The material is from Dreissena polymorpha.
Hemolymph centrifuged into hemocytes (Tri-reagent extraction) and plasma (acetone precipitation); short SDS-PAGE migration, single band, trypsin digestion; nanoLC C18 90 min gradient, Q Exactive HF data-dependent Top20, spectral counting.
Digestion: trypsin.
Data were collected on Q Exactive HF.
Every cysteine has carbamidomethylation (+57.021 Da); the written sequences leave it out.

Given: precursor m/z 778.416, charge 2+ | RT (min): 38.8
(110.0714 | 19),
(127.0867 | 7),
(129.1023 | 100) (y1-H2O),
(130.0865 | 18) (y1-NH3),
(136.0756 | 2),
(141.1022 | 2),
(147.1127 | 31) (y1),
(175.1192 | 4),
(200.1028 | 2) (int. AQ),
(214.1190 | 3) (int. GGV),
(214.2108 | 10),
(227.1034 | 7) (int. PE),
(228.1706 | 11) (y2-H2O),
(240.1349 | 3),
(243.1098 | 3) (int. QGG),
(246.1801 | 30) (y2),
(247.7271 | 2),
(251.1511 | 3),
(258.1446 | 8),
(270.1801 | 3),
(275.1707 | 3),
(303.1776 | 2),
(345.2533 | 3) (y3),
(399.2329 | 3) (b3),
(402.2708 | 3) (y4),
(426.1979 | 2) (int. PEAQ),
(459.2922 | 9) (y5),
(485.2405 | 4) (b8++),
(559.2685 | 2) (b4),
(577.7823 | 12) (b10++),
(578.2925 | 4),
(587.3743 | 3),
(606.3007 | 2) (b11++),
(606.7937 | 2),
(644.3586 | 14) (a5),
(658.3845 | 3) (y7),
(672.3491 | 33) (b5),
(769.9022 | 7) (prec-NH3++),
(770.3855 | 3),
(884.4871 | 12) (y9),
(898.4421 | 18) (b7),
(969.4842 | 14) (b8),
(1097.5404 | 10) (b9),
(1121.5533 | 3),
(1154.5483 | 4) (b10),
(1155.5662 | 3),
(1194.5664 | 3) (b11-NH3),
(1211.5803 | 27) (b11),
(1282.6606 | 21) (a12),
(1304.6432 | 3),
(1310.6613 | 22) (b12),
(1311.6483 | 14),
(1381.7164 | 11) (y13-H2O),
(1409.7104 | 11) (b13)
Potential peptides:
1. RIECIPEAQGGVVK, probability 99%
Modifications: only the fixed ones
Chemical formula: C66H114N20O21S
Theoretical neutral mass: 1554.8188 Da
Matched intensity: 82%
Bond coverage: 10 of 13
Species: Dreissena polymorpha
Order taken from the database: R1-E3, P6-E7